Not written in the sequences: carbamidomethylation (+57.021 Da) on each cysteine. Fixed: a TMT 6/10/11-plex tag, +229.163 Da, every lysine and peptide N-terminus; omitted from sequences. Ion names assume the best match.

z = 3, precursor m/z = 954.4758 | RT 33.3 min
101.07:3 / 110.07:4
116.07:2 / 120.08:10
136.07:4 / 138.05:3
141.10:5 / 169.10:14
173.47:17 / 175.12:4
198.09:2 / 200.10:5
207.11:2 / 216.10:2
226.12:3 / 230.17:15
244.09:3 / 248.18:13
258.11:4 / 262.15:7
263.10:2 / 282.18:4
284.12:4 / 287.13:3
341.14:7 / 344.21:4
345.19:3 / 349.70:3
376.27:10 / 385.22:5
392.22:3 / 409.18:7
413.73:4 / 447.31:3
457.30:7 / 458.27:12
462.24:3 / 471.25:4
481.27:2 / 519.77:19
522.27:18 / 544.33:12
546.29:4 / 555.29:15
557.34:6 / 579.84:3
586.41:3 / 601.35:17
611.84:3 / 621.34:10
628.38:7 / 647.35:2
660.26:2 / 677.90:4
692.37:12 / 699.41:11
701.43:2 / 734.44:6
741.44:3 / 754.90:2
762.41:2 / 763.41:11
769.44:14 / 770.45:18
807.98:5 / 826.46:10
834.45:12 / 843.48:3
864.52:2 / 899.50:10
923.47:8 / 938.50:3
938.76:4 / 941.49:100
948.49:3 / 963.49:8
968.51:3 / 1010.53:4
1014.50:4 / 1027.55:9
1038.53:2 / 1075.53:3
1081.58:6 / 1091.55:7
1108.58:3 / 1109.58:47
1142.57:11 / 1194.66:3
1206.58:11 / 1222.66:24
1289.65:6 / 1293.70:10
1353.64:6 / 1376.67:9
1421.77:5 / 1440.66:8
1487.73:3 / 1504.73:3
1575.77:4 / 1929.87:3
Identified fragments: y1 175.12 | y2 262.15 | y3 409.18 | y4 522.27 | y5 621.34 | y6 692.37 | y7 763.41 | y8 834.45 | y9 963.49 | y10 1091.55 | y11 1206.58 | y12 1353.64 | y13 1440.66 | b1 344.21 | b2 457.30 | b3 544.33 | b4 601.35 | b6 769.44 | b7 826.46 | b8 941.49 | b9 1038.53 | b10 1109.58 | b11 1222.66 | b12 1293.70 | b13 1421.77 | y3-CH4SO 345.19 | y4-CH4SO 458.27 | y5-CH4SO 557.34 | y6-CH4SO 628.38 | y7-CH4SO 699.41 | y8-CH4SO 770.45 | y9-CH4SO 899.50 | y10-CH4SO 1027.55 | y11-CH4SO 1142.57 | y12-CH4SO 1289.65 | y13-CH4SO 1376.67 | y14-CH4SO 1504.73 | y15-CH4SO 1575.77 | b8-H2O 923.47 | a6 741.44 | a10 1081.58 | a11 1194.66 | internal PA-CO 141.10 | internal PA 169.10 | internal QS-H2O 198.09 | internal AQ 200.10 | internal QS 216.10 | internal GPA 226.12 | internal DQ 244.09 | internal QE 258.11 | internal FD 263.10 | internal PAI 282.18 | internal DPA 284.12 | internal AQS 287.13 | internal PAGD 341.14 | internal PAIAQ 481.27 | imm Q 101.07 | imm F 120.08 | cleaved tag 230.17
Matches:
#1 NLSGPAGDPAIAQSFDQEAAAVLM[+15.9949]SR [0.99]
Calculated mass: 2860.4228 Da | Mass error: -6.0 ppm | Intensity explained: 76% | Observed mass: 2860.406 Da

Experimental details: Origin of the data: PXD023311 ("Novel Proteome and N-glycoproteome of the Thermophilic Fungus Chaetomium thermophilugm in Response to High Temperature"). The sample analysed here came from Thermochaetoides thermophila. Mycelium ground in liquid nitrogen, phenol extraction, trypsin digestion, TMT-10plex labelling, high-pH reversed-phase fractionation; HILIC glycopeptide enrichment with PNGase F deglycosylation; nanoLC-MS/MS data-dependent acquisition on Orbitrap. Conditions of this sample: strain: CGMCC 3.17990; material: mycelium; medium: CCM medium; time: 3 days growth; temperature: 30, 50 and 55 °C mixed in one TMT set; fraction: 17. Enzyme used for proteolysis: trypsin. The instrument was Q Exactive Plus, and the fragmentation method was HCD.